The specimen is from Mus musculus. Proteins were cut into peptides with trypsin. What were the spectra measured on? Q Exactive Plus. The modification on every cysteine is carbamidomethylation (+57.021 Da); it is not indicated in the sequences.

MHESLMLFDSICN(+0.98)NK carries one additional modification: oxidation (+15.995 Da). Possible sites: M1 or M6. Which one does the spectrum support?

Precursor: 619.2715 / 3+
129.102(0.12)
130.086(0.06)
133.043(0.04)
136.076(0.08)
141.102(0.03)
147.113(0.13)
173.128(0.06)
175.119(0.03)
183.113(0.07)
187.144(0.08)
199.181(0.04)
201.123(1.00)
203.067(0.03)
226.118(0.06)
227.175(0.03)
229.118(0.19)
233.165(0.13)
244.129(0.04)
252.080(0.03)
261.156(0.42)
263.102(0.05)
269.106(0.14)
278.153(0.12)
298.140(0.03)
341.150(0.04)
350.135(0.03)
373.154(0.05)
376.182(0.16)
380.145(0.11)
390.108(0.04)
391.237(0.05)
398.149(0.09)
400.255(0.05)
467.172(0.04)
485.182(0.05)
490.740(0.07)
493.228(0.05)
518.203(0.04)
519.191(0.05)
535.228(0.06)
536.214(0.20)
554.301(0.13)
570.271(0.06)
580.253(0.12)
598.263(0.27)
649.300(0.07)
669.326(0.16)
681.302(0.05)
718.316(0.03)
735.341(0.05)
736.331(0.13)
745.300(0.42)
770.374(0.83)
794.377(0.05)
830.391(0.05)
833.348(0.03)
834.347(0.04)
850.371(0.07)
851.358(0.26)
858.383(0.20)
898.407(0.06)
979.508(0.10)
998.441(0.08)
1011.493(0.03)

The site that agrees with b2 at 269.106, b3 at 398.149 and b5 at 598.263 is M6 and not M1. So it is M6: MHESLM(+15.99)LFDSICN(+0.98)NK.

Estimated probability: 0.90
Competing matches: MHESLM(+15.99)LFDSICNN(+0.98)K (0.10)
Marked peaks, taking the likeliest candidate:
  129.10 y1-H2O
  130.09 y1-NH3
  133.04 imm C(cam)
  147.11 y1
  173.13 internal SL-CO
  183.11 internal SL-H2O
  201.12 internal SL
  203.07 internal DS
  244.13 y2-NH3
  261.16 y2
  263.10 internal FD
  269.11 b2
  350.14 internal FDS
  373.15 b6++
  376.18 y3
  390.11 internal CN(+0.98)N
  398.15 b3
  467.17 b4-H2O
  485.18 b4
  518.20 y4-H2O
  519.19 y4-NH3
  536.21 y4
  570.27 a5
  580.25 b5-H2O
  598.26 b5
  649.30 y5
  681.30 b6-CH4SO
  718.32 y6-H2O
  736.33 y6
  745.30 b6
  830.39 a7
  833.35 y7-H2O
  834.35 y7-H2O isotope
  851.36 y7
  858.38 b7